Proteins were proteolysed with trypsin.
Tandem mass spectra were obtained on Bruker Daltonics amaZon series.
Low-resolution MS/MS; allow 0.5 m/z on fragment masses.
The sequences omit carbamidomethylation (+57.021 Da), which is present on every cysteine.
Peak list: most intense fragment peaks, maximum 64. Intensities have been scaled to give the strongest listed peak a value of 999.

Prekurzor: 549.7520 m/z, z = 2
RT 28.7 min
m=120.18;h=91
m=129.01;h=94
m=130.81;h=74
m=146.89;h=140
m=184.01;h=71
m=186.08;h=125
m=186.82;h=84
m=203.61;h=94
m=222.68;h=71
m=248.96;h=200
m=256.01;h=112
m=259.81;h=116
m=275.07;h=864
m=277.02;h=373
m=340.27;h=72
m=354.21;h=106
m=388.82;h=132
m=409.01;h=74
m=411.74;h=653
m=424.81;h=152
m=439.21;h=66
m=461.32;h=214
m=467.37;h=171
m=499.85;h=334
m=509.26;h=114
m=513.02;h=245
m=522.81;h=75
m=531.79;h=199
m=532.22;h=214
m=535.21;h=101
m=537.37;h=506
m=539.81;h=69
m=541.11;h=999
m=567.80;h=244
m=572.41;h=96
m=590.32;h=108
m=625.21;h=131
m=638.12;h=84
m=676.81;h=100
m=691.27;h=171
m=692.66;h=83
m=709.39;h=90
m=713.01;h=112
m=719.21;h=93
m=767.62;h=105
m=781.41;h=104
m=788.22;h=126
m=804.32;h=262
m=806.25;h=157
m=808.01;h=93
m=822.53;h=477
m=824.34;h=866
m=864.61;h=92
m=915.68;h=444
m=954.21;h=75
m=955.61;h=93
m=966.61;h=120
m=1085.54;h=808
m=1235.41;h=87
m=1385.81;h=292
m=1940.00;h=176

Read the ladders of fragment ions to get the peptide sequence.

Precursor at m/z 549.7520 and 2+, hence neutral mass 1097.489 Da.

y series read C-terminus first; origin at water plus a proton (19.018):
y1 146.89: +127.87 = K/Q
y2 275.07: +128.18 = K/Q
y? 461.32: +186.25 = tentatively W, or A + D, or E + G, or S + V, order unknown
y? 590.32: +129.00 = E
y? 691.27: +100.95 = T
y? 822.53: +131.26 = M
Subtract the last y ion from the whole peptide (MH+): 275.97 = tentatively E + F, or E + M(+15.99), or L/I + Y, order unknown

Start at 1.007 (a proton) and follow the b series from the N-terminus:
b2 277.02: +276.01 = tentatively E + F, or E + M(+15.99), or L/I + Y, order unknown
b4 509.26: +232.24 = tentatively M + T, order unknown
b5 638.12: +128.86 = E
b6 709.39: +71.27 = A
b7 824.34: +114.95 = D
Between the last b ion and the whole peptide (MH+ - H2O): 256.15 = a mass that would fit K/Q + K/Q

Partial sequence: [276.01]MTEAD(K/Q)(K/Q).

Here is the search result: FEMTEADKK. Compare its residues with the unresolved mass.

Gap 276.01 -> FE (276.111)
The peptide's calculated mass is 1097.506 Da.

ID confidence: almost certain, 99%
Peak labels: y1-H2O = 129.01; y1 = 146.89; a2 = 248.96; y2 = 275.07; b2 = 277.02; y7^2 = 411.74; y4 = 461.32; b4 = 509.26; p-H2O^2 = 541.11; y5 = 590.32; b5 = 638.12; y6 = 691.27; b6 = 709.39; y7-H2O = 804.32; b7-H2O = 806.25; y7 = 822.53; b7 = 824.34